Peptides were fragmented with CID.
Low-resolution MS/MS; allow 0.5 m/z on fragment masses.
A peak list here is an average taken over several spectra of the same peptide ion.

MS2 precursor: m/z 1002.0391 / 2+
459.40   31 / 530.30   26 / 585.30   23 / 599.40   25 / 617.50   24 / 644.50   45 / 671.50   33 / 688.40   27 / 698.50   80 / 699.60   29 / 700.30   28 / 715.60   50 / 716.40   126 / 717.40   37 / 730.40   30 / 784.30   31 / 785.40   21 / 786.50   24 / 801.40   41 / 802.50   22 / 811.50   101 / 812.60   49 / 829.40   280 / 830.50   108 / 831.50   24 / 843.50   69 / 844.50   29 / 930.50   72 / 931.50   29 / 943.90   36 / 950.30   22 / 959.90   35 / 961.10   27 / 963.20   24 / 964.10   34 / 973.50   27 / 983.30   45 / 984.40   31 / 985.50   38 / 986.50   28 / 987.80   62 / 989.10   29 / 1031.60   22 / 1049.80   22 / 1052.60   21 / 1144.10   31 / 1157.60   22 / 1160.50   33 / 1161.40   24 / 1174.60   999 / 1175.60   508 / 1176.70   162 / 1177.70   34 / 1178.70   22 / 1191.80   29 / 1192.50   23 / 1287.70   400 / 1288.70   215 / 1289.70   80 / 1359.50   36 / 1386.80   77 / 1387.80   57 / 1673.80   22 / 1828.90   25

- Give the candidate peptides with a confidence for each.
  GFLEGLVLPFSGAANAQGVR, probability 99%

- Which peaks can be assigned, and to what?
  m/z 1174.60: y12
m/z 1175.60: y12 M+1
m/z 1287.70: y13
m/z 829.40: b8
m/z 716.40: b7
m/z 830.50: b8 M+1
m/z 811.50: b8-H2O
m/z 698.50: b7-H2O
m/z 1386.80: y14
m/z 930.50: y10
m/z 843.50: y9
m/z 1387.80: y14 M+1
m/z 812.60: b8-H2O M+1
m/z 717.40: b7 M+1
m/z 459.40: y4
m/z 844.50: y9 M+1
m/z 931.50: y10 M+1
m/z 699.60: b7-H2O M+1
m/z 973.50: y19²⁺
m/z 688.40: a7
m/z 530.30: y5
m/z 599.40: b6-H2O
m/z 1828.90: b19
m/z 786.50: y8
m/z 1157.60: y12-NH3

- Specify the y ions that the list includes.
  y4, y5, y8, y9, y10, y12, y13, y14 and y19.

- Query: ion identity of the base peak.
  m/z 1174.60, ion y12, the last 12 residues (PFSGAANAQGVR), charge 1+.

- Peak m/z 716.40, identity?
  That's b7 at m/z 716.40, in other words the first 7 residues (GFLEGLV), charge 1+.

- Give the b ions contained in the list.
  b7, b8 and b19.